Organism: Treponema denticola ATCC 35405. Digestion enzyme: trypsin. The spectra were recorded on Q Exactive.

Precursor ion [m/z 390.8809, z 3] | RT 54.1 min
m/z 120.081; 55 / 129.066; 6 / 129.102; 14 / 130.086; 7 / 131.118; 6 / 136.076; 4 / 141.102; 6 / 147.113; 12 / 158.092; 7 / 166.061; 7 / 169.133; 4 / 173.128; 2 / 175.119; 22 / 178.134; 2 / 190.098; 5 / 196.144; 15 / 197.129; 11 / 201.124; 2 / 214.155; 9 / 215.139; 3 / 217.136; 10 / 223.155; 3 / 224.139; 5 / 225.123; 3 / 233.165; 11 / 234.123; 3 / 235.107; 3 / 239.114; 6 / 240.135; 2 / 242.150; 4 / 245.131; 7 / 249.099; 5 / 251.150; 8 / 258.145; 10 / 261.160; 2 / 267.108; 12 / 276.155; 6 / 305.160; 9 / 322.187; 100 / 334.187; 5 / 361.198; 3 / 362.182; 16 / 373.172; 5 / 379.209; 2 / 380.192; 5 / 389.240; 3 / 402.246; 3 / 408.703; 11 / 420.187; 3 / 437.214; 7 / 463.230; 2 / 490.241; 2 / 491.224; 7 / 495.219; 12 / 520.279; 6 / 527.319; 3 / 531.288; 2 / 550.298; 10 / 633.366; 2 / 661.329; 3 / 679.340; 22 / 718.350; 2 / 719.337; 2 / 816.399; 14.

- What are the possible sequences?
  IQIHEIDFR [0.99]

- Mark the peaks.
  immonium F: 120.08
y1-NH3: 158.09
y1: 175.12
a2: 214.16
internal-IH-CO: 223.16
b2-H2O: 224.14
b2-NH3: 225.12
internal-HE-CO: 239.11
b2: 242.15
internal-HE-H2O: 249.10
internal-IH: 251.15
internal-HE: 267.11
y2-NH3: 305.16
y2: 322.19
internal-IHE-H2O: 362.18
internal-QIH: 379.21
internal-IHE: 380.19
y6++: 408.70
y3-NH3: 420.19
y3: 437.21
internal-HEID: 495.22
y4: 550.30
y5-H2O: 661.33
y5: 679.34
y6: 816.40

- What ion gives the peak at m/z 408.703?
  It is y6++ at m/z 408.703: the last 6 residues (HEIDFR), charge 2+.

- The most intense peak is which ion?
  m/z 322.187 represents y2, namely the last 2 residues (FR), charge 1+.

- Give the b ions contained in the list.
  b2.

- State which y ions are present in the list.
  y1, y2, y3, y4, y5 and y6.